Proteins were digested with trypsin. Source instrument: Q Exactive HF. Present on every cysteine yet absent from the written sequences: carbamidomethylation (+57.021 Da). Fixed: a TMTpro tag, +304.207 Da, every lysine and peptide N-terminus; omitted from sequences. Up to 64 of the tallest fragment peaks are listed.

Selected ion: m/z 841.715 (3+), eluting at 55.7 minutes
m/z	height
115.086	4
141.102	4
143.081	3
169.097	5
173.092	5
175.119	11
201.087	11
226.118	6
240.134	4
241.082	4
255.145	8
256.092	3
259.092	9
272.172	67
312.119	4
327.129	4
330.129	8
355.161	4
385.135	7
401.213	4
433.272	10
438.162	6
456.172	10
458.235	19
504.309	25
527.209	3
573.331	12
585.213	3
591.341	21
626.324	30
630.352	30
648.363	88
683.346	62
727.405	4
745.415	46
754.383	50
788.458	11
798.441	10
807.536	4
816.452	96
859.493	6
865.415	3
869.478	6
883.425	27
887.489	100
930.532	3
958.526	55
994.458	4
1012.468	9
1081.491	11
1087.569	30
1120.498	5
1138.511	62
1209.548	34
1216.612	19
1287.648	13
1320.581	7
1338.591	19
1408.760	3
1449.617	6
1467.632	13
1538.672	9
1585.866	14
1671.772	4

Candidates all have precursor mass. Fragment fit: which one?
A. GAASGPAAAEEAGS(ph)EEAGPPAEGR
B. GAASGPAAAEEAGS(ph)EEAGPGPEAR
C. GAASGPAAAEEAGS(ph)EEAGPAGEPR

Answer: C

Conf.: 99%
Peak labels: 887.489 [b8]; 816.452 [b7]; 648.363 [b5]; 272.172 [y2]; 1138.511 [y12-98]; 683.346 [y7]; 958.526 [b9]; 754.383 [y8]; 745.415 [b6]; 1209.548 [y13-98]; 626.324 [y6]; 630.352 [b5-18]; 1087.569 [b10]; 883.425 [y9]; 504.309 [b3]; 591.341 [b4]; 1338.591 [y14-98]; 458.235 [y4]; 1216.612 [b11]; 1287.648 [b12]; 1467.632 [y15-98]; 573.331 [b4-18]; 788.458 [a7]; 175.119 [y1]; 1081.491 [y11-98]; 201.087 [int(AE)]; 433.272 [b2]; 798.441 [b7-18]; 1012.468 [y10]; 259.092 [int(EE)]; 1538.672 [y16-98]; 330.129 [int(AEE)]; 255.145 [y2-17]; 226.118 [int(GPA)]; 869.478 [b8-18]; 859.493 [a8]; 169.097 [int(PA)]; 173.092 [int(AE-28)]; 401.213 [y3]; 1671.772 [b16-98]; 141.102 [int(PA-28)]; 115.086 [int(AA-28)]; 240.134 [int(PAA)]; 241.082 [int(EE-18)]; 312.119 [int(AEE-18)]; 994.458 [y10-18]; 727.405 [b6-18]; 355.161 [int(EAGP)]; 865.415 [y9-18]; 930.532 [a9]; 143.081 [int(AA)]